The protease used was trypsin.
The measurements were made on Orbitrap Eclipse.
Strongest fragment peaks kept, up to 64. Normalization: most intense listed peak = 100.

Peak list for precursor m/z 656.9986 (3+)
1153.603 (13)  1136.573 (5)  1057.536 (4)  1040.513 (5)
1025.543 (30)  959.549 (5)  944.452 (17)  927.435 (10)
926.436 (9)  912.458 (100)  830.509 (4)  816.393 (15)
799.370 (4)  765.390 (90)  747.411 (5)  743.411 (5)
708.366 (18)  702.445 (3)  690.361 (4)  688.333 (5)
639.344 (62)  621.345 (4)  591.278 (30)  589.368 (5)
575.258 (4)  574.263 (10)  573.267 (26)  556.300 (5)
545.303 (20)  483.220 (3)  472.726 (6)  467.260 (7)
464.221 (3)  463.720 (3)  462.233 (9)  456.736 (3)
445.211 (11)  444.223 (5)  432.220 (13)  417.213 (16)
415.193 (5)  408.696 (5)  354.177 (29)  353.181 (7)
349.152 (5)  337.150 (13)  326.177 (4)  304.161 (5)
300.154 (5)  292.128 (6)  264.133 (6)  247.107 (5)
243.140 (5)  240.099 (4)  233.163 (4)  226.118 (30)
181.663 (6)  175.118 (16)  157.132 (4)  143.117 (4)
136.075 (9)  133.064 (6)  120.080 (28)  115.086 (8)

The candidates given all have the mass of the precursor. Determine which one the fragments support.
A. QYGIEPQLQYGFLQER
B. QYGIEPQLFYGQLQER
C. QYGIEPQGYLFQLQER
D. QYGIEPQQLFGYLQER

Candidate D: QYGIEPQQLFGYLQER. b and y ions that find a matching peak: 15 for A, 12 for B, 12 for C and 18 for D.

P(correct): 0.99
Peak identities: 120.080 imm(F), 136.075 imm(Y), 175.118 y1, 226.118 internal PQ, 264.133 a2, 292.128 b2, 300.154 internal GIE, 304.161 y2, 349.152 b3, 354.177 internal PQQ, 415.193 y3-NH3, 432.220 y3, 444.223 b4-H2O, 445.211 b4-NH3, 456.736 y7 2+, 462.233 b4, 467.260 internal PQQL, 483.220 internal EPQQ, 545.303 y4, 573.267 b5-H2O, 591.278 b5, 688.333 b6, 690.361 y5-H2O, 708.366 y5, 765.390 y6, 799.370 b7-NH3, 816.393 b7, 912.458 y7, 926.436 b8-H2O, 927.435 b8-NH3, 944.452 b8, 1025.543 y8, 1040.513 b9-NH3, 1057.536 b9, 1136.573 y9-NH3, 1153.603 y9